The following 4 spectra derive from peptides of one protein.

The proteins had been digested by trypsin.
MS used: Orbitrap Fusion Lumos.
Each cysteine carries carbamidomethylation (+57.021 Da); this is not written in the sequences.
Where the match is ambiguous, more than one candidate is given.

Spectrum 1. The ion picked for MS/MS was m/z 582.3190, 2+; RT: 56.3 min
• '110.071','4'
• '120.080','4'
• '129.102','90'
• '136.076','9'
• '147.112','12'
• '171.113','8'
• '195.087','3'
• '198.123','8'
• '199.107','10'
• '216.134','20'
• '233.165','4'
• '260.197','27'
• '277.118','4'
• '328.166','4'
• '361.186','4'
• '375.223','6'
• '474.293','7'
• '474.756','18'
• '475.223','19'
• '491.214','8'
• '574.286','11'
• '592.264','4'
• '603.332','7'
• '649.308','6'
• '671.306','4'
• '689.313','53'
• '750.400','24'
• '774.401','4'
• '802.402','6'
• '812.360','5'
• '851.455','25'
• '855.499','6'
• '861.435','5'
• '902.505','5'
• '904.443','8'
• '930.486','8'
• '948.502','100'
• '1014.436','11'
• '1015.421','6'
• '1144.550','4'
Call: SKPTFEVDIK
Estimated confidence: very high, 99%
Alternative assignments: -
Annotation: y1 = 147.112; y2 = 260.197; y3 = 375.223; y4 = 474.293; y5 = 603.332; y6 = 750.400; y7 = 851.455; y8 = 948.502; y8^2 = 474.756; b2 = 216.134; b8 = 904.443; y1-18 = 129.102; y8-18 = 930.486; b2-18 = 198.123; b2-17 = 199.107; internal FE = 277.118; internal FEVD = 491.214; internal PTFEV = 574.286; internal PTFEVD = 689.313; F immonium = 120.080

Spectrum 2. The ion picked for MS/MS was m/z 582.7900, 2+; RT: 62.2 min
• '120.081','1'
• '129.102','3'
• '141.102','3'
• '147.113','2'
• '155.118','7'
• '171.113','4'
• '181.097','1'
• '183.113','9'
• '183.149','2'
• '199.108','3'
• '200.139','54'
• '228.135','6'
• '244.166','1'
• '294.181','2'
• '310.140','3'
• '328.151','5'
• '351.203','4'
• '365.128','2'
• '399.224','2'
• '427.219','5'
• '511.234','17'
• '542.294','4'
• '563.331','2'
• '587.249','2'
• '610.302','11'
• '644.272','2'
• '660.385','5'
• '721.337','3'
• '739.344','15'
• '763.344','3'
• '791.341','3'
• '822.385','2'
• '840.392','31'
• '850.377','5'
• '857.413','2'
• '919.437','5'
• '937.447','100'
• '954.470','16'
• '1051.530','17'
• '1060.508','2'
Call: NIPTEVCGFK
Estimated confidence: very high, 99%
Alternative assignments: -
Annotation: y1 = 147.113; y2 = 294.181; y3 = 351.203; y4 = 511.234; y5 = 610.302; y6 = 739.344; y7 = 840.392; y8 = 937.447; b2 = 228.135; y1-18 = 129.102; y6-18 = 721.337; y7-18 = 822.385; y8-18 = 919.437; a2 = 200.139; internal PT-28 = 171.113; internal PT-18 = 181.097; internal PT = 199.108; internal PTE-18 = 310.140; internal PTE = 328.151; internal CGF = 365.128; internal PTEV = 427.219; internal PTEVC = 587.249; internal PTEVCG = 644.272; F immonium = 120.081

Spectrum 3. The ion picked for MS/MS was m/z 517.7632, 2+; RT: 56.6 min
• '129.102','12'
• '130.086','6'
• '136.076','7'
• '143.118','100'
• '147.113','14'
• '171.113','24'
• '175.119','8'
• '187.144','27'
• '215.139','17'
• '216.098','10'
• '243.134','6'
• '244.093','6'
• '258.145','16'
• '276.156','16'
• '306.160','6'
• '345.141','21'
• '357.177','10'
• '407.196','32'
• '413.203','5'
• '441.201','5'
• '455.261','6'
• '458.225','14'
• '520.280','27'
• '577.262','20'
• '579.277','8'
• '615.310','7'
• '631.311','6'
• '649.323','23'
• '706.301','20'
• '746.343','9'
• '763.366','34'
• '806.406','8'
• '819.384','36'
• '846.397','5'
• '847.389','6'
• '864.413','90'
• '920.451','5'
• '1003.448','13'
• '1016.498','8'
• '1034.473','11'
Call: GITNELMEK
Estimated confidence: very high, 99%
Alternative assignments: -
Annotation: y1 = 147.113; y2 = 276.156; y3 = 407.196; y4 = 520.280; y5 = 649.323; y6 = 763.366; y7 = 864.413; b2 = 171.113; y1-18 = 129.102; y1-17 = 130.086; y2-18 = 258.145; y5-18 = 631.311; y6-17 = 746.343; y7-18 = 846.397; y7-17 = 847.389; a2 = 143.118; internal IT-28 = 187.144; internal IT = 215.139; internal TN = 216.098; internal EL = 243.134; internal NE = 244.093; internal TNE = 345.141; internal NEL = 357.177; internal ITNE = 458.225

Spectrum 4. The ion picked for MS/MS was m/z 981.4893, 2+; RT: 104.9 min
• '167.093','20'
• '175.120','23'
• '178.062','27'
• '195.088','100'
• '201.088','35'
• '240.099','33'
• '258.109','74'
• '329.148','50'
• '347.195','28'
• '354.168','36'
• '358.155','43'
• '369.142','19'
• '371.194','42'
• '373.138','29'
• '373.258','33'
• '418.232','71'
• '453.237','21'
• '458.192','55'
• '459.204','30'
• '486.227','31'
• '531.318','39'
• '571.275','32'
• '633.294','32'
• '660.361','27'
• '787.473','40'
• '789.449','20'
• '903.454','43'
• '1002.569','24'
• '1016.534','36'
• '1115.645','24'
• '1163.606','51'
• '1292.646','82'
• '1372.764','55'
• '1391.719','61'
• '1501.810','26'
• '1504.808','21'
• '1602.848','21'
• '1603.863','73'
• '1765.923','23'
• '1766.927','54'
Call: AEQELVEFLNEEIAAEK
Estimated confidence: very high, 99%
Alternative assignments: -
Annotation: y3 = 347.195; y4 = 418.232; y5 = 531.318; y6 = 660.361; y8 = 903.454; y9 = 1016.534; y10 = 1163.606; y11 = 1292.646; y12 = 1391.719; y13 = 1504.808; b2 = 201.088; b3 = 329.148; b4 = 458.192; b5 = 571.275; internal QEL = 371.194; internal NEE = 373.138; internal LNEE = 486.227
Probable co-eluting peptide: GHYTEGAELVDSVLDVVR, charge 2, m/z 980.00; its peaks: y1 = 175.120; b2 = 195.088; b3 = 358.155; y3 = 373.258; b4 = 459.204; y7 = 787.473

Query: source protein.
Complement component 1 Q subcomponent-binding protein, mitochondrial (g.12565, A0A1B6GSV1, Cuerna arida).

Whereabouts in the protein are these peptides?
AEQELVEFLNEEIAAEK (73-89), NIPTEVCGFK (96-105), SKPTFEVDIK (155-164), GITNELMEK (234-242).

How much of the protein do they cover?
The sequence coverage is 46 of 269 residues, equal to 17%.